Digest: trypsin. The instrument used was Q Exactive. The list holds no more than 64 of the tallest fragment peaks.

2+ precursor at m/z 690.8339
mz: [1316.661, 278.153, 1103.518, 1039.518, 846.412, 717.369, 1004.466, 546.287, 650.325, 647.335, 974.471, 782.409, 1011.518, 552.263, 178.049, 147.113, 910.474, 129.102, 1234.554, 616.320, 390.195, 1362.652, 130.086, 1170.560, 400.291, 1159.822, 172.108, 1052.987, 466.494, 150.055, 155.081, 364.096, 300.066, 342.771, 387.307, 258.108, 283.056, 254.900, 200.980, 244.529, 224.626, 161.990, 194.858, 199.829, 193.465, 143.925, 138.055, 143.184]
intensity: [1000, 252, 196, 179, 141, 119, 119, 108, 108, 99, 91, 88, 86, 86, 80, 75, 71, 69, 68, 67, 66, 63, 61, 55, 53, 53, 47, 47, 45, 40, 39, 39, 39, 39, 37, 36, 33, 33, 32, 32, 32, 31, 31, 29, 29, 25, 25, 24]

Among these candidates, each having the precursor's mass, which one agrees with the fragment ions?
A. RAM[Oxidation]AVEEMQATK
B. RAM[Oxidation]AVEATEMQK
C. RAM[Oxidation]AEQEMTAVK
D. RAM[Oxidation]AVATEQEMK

D, sequence RAM[Oxidation]AVATEQEMK.

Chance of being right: 0.99
Ions assigned: 129.102 [y1-H2O]; 130.086 [y1-NH3]; 147.113 [y1]; 278.153 [y2]; 552.263 [b10^2]; 616.320 [b6]; 717.369 [b7]; 782.409 [b8-CH4SO]; 846.412 [b8]; 910.474 [b9-CH4SO]; 974.471 [b9]; 1039.518 [b10-CH4SO]; 1103.518 [b10]; 1170.560 [b11-CH4SO]; 1234.554 [b11]